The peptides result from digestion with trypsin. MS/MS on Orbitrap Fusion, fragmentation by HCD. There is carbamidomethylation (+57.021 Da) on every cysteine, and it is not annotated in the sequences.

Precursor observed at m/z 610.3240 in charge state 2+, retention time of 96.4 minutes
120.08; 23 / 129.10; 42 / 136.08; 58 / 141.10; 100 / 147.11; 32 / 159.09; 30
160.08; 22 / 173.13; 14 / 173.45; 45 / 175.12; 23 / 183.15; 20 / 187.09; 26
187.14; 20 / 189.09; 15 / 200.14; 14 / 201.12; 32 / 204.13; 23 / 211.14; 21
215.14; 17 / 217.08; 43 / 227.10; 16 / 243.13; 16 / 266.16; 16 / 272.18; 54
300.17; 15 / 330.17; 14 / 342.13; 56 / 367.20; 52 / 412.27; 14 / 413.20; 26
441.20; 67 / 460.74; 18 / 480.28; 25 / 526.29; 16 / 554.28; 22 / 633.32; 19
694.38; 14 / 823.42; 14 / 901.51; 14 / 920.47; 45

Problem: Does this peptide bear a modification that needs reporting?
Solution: Negative.

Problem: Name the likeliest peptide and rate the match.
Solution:
#1 IWPEDVIYGK - very high

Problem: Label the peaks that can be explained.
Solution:
* 129.10 = y1-H2O
* 136.08 = Y immonium
* 147.11 = y1
* 159.09 = W immonium
* 204.13 = y2
* 272.18 = a2
* 300.17 = b2
* 342.13 = int(PED)
* 367.20 = y3
* 441.20 = int(PEDV)
* 460.74 = y8 2+
* 480.28 = y4
* 554.28 = int(PEDVI)
* 694.38 = y6
* 823.42 = y7
* 920.47 = y8

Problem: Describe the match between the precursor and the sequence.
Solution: Since the calculated m/z is 610.3215, the error works out to +4.1 ppm.